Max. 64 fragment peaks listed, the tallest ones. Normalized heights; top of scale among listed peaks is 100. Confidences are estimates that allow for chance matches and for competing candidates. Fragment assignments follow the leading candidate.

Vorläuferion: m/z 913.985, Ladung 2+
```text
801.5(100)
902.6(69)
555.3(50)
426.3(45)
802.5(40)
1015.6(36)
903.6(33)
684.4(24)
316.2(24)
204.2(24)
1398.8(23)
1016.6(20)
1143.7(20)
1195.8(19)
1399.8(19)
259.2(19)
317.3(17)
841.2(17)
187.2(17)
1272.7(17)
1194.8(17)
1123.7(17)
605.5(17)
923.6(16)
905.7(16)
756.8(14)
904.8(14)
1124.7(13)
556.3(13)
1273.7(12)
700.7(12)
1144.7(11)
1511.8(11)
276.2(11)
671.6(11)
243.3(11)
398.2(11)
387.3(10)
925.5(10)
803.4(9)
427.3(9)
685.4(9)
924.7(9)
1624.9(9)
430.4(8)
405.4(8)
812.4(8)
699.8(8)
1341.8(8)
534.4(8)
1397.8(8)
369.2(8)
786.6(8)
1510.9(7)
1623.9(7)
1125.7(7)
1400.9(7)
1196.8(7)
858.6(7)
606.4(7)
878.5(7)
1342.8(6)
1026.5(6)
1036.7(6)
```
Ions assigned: [(187.2, "b2"), (204.2, "y2"), (316.2, "b3"), (317.3, "y3"), (430.4, "y4"), (605.5, "a6"), (671.6, "y6 or y12++"), (756.8, "y14++"), (786.6, "y7"), (841.2, "b16++"), (923.6, "y8"), (924.7, "y8 isotope"), (1036.7, "y9"), (1123.7, "y10"), (1124.7, "y10 isotope"), (1194.8, "y11"), (1341.8, "y12"), (1342.8, "y12 isotope"), (1397.8, "b13"), (1398.8, "y13"), (1399.8, "y13 isotope"), (1510.9, "b14"), (1511.8, "y14"), (1623.9, "b15"), (1624.9, "b15 isotope")]
Top candidate: GEELGFASLHDLQLLGK (confidence 99%)
Modifications: none; Elemental formula: C82H131N21O26; Matched intensity: 31%; Measured neutral mass: 1825.955 Da

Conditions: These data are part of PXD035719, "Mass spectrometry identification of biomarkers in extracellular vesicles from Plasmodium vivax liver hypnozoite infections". Plasma EVs isolated by size-exclusion chromatography, digested with PreOmics kit, analysed on EASY-nLC 1200 with Orbitrap Fusion Lumos, DDA, 90 min gradient. Experimental condition: material: plasma extracellular vesicles. Protease used: trypsin. These are HCD spectra acquired on Orbitrap Fusion Lumos. The fragment scans are low resolution (about ±0.5 m/z).